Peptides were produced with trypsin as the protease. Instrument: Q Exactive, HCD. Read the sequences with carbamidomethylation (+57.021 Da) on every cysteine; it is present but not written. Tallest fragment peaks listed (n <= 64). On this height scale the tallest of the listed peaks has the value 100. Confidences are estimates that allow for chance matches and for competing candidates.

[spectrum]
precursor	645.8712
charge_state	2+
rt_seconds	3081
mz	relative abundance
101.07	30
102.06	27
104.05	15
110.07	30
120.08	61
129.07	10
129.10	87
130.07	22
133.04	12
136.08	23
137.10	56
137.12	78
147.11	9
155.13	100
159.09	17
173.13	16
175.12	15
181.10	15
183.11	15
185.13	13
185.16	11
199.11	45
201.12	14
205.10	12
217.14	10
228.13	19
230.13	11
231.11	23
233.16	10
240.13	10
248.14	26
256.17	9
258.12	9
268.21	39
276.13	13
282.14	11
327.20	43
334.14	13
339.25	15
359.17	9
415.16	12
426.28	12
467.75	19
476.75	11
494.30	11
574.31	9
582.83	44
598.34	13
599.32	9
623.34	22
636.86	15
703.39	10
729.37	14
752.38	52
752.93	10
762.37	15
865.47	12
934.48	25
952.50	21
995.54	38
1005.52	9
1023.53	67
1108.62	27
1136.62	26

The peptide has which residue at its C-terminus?
The residue is lysine (K).

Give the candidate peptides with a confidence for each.
R(+10)DIVEELSALK(+8)
Confidence: high
Other contenders: none

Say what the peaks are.
E immonium (102.06), y1-H2O (137.12), y1 (155.13), y2 (268.21), b2 (282.14), y3 (339.25), y4 (426.28), b8-H2O^2 (467.75), b8^2 (476.75), b4 (494.30), b5 (623.34), precursor-H2O^2 (636.86), b6 (752.38), b7 (865.47), b8-H2O (934.48), b8 (952.50), a9 (995.54), b9-H2O (1005.52), b9 (1023.53), a10 (1108.62), b10 (1136.62)